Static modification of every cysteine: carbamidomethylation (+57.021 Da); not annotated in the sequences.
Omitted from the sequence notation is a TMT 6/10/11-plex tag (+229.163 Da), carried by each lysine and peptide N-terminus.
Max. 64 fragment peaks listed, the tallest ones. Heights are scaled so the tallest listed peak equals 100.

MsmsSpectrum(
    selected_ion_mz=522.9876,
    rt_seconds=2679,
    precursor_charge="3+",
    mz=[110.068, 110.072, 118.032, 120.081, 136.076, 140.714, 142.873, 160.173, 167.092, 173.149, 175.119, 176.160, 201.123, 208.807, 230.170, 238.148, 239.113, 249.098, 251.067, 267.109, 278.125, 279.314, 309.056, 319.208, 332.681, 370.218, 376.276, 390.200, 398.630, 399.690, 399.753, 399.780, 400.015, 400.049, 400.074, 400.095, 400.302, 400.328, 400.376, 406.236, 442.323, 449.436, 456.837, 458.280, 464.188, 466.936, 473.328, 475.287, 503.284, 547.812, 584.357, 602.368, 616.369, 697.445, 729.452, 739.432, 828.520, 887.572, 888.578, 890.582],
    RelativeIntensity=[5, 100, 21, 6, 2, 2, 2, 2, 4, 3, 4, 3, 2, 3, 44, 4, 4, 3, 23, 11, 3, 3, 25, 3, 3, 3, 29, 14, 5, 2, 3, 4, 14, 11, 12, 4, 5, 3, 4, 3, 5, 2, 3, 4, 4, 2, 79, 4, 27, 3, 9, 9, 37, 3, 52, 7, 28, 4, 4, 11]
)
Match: CLLLVHEPK [confident]
PTMs: only the fixed ones; Calculated mass: 1565.9369 Da; Precursor mass error: +2.6 ppm; Intensity explained: 66%; Bond coverage: 8 of 8; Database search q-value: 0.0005; Protein match: Kinesin-like protein KIF2C (Kif2c, Q62909); Residues: 233-241; Organism: Rattus norvegicus; Stretches of unproven order: none
Ions assigned:
H immonium 110.07
whole tag 230.17
int. HE-CO 239.11
int. HE-H2O 249.10
int. HE 267.11
y4 2+ 370.22
y1 376.28
b1 390.20
y2 473.33
a2 475.29
b2 503.28
b7 2+ 547.81
y3-H2O 584.36
y3 602.37
b3 616.37
b4 729.45
y4 739.43
b5 828.52

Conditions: The sample material stems from Rattus norvegicus. The digesting enzyme was trypsin. MS instrument: Q Exactive | fragmentation: HCD.